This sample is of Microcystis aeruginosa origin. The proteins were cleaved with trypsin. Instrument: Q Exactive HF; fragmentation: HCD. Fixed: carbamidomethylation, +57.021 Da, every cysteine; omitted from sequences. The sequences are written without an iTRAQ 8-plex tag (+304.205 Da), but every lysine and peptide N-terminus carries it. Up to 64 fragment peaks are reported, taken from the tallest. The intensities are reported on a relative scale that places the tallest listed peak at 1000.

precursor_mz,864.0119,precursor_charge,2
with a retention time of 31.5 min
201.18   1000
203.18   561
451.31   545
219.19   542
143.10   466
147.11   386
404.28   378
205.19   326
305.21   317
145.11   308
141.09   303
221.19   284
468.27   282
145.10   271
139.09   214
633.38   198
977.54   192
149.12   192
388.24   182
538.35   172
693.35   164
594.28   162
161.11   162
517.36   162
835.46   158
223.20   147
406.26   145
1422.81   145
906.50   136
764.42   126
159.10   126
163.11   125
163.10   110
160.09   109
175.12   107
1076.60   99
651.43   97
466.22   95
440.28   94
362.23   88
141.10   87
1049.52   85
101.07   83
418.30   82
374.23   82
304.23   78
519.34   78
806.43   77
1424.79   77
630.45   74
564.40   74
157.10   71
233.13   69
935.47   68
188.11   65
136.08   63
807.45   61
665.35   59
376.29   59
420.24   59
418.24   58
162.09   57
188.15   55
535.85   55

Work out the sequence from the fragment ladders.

Precursor at m/z 864.0119 and 2+, hence neutral mass 1726.009 Da.

y series, read from the C-terminus, beginning at water plus a proton (19.018):
y1 451.31: +432.29 = K(+304.21)
y2 538.35: +87.04 = S
y3 651.43: +113.08 = L/I
Delta (MH+ - last y): 1075.59 = an unassigned stretch

b series from the N-terminal end, starting value H+ (1.007):
b1 406.26: +405.25 = T with the terminal +304.21
b2 519.34: +113.08 = L/I
b3 633.38: +114.04 = N
b4 764.42: +131.04 = M
b5 835.46: +71.04 = A
b6 906.50: +71.04 = A
b7 977.54: +71.04 = A
b8 1076.60: +99.06 = V
MH+ less water exceeds the last b ion by 632.41, corresponding to an unassigned stretch

With a calculated mass of 1726.027 Da, TLNMAAAVISK is the matched peptide. The masses do not tell L from I, so that choice is not read from the ladders.

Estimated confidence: fairly high, 90%
Interpreted peaks: {"intact tag": 305.21, "b1": 406.26, "y1": 451.31, "b2": 519.34, "y2": 538.35, "b3": 633.38, "y3": 651.43, "b4": 764.42, "b5": 835.46, "b6": 906.50, "b7": 977.54, "b8": 1076.60}